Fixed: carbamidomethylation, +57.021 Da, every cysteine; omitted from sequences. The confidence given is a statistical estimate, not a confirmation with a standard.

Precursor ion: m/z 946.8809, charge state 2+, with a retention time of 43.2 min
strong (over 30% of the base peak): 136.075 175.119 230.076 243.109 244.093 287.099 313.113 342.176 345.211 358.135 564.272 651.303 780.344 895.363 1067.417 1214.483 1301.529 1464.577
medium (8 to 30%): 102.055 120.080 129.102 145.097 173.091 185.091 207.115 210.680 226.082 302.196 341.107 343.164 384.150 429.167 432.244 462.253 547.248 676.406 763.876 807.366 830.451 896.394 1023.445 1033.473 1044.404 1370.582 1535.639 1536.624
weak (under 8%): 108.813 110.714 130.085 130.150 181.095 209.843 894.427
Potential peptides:
1. NDGAAYSFGDDESPYER, 99%
Mods: none | Molecular formula: C80H109N21O33 | Precursor error: -1.3 ppm | Share of listed intensity explained: 60% | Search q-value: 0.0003 | Observed mass: 1891.747 Da | Residues the ladder does not order: N1-D2, G9-D10, P14-E16
Fragment matches:
* 102.055 = immonium E
* 120.080 = immonium F
* 136.075 = immonium Y
* 175.119 = y1
* 185.091 = internal SP
* 230.076 = b2
* 287.099 = b3
* 341.107 = b4-NH3
* 358.135 = b4
* 429.167 = b5
* 547.248 = y4-NH3
* 564.272 = y4
* 651.303 = y5
* 780.344 = y6
* 895.363 = y7
* 1067.417 = y9
* 1214.483 = y10
* 1301.529 = y11
* 1464.577 = y12
* 1535.639 = y13

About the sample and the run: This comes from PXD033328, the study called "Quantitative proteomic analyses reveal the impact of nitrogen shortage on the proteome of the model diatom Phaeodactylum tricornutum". Material from Phaeodactylum tricornutum was analysed. Recorded for this sample: strain: Pt1 CCMP2561; material: cells; time: 7 days. Digest: trypsin. Instrument used: Q Exactive HF. Fragmentation used: HCD.